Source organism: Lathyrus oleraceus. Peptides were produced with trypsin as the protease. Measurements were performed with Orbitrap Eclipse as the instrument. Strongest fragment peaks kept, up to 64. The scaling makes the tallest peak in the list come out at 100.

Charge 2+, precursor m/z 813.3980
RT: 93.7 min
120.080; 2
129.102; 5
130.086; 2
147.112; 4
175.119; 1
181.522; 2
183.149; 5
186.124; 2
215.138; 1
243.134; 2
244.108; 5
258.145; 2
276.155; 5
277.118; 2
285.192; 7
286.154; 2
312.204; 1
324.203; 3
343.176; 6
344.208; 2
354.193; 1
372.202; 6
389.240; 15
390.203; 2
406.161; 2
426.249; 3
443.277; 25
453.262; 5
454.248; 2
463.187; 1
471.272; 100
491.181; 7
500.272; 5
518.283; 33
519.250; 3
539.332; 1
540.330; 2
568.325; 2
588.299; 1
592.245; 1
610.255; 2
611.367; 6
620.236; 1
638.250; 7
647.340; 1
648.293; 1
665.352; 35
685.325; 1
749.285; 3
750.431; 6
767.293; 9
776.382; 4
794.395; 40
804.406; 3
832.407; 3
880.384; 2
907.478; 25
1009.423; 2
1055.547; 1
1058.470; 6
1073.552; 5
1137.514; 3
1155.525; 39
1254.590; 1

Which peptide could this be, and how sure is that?
KGWVPC[Trioxidation]LEFELEK
Certainty: 90%

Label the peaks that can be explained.
y1 147.112, y2 276.155, y3 389.240, y4 518.283, y5 665.352, y6 794.395, y7 907.478, y8 1058.470, y9 1155.525, y10 1254.590, b2 186.124, b3 372.202, b4 471.272, b5 568.325, b7 832.407, y1-H2O 129.102, y1-NH3 130.086, y2-H2O 258.145, y4-H2O 500.272, y5-H2O 647.340, y6-H2O 776.382, y9-H2O 1137.514, b3-H2O 354.193, b4-H2O 453.262, a3 344.208, a4 443.277, a5 540.330, a7 804.406, int LE-CO 215.138, int LE 243.134, int GW 244.108, int EF 277.118, int WV 286.154, int GWV 343.176, int LEF 390.203, int EFE 406.161, int PC[Trioxidation]LE 491.181, int LEFE 519.250, int PC[Trioxidation]LEF 638.250, int PC[Trioxidation]LEFE 767.293, Imm-F 120.080

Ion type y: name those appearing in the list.
y1, y2, y3, y4, y5, y6, y7, y8, y9 and y10.